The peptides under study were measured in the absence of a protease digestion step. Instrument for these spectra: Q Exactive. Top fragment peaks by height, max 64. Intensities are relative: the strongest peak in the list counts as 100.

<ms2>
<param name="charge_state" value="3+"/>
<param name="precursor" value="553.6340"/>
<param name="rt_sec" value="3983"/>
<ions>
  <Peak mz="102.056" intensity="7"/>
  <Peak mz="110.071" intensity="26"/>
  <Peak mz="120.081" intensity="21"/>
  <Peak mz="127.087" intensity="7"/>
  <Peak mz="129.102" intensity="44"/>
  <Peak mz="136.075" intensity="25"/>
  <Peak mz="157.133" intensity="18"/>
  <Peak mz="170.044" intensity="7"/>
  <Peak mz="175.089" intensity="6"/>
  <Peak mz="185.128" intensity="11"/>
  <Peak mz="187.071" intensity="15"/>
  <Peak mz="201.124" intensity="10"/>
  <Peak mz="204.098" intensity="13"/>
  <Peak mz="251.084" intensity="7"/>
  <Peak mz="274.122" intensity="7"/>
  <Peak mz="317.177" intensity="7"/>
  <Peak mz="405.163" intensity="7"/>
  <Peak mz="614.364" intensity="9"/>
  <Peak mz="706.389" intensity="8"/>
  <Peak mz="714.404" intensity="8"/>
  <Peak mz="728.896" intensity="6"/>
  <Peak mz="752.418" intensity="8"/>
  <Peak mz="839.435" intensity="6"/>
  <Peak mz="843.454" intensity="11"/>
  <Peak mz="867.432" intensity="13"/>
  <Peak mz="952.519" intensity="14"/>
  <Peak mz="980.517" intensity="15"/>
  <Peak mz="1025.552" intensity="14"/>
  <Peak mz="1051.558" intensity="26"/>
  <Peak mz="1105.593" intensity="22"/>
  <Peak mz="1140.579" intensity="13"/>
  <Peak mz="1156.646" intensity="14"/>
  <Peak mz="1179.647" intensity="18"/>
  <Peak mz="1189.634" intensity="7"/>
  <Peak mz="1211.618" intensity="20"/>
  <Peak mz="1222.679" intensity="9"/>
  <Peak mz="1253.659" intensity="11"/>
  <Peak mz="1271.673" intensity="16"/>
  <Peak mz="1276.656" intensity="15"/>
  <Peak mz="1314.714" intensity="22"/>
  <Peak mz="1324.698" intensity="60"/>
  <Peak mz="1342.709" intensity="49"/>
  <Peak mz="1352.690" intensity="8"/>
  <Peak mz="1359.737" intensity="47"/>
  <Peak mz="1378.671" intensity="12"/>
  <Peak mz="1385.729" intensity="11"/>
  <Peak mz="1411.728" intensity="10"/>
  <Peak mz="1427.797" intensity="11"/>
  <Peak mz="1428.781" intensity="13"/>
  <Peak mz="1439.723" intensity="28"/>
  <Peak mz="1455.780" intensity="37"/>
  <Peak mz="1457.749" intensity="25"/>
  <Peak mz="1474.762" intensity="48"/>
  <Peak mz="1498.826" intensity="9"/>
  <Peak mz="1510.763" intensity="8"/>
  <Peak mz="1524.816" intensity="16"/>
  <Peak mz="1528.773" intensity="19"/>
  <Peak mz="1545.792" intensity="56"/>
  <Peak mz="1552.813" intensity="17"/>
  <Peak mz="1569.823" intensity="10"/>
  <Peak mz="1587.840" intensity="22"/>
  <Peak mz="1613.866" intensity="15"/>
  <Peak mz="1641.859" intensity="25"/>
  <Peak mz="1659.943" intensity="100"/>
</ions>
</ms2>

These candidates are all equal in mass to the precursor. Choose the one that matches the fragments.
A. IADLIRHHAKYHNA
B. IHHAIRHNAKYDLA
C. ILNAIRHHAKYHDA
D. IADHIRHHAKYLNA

Result: D, IADHIRHHAKYLNA. Matched b and y ions stand at 7 for A, 4 for B, 2 for C and 15 for D.

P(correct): 0.99
Peak annotations:
* 110.071 = immonium H
* 136.075 = immonium Y
* 157.133 = a2+
* 185.128 = b2+
* 187.071 = y2-NH3+
* 204.098 = y2+
* 317.177 = y3+
* 706.389 = b6+
* 843.454 = b7+
* 952.519 = a8+
* 980.517 = b8+
* 1051.558 = b9+
* 1179.647 = b10+
* 1222.679 = y10+
* 1314.714 = a11+
* 1324.698 = b11-H2O+
* 1342.709 = b11+
* 1359.737 = y11+
* 1427.797 = a12+
* 1455.780 = b12+
* 1457.749 = y12-NH3+
* 1474.762 = y12+
* 1528.773 = y13-NH3+
* 1545.792 = y13+
* 1552.813 = b13-NH3+
* 1569.823 = b13+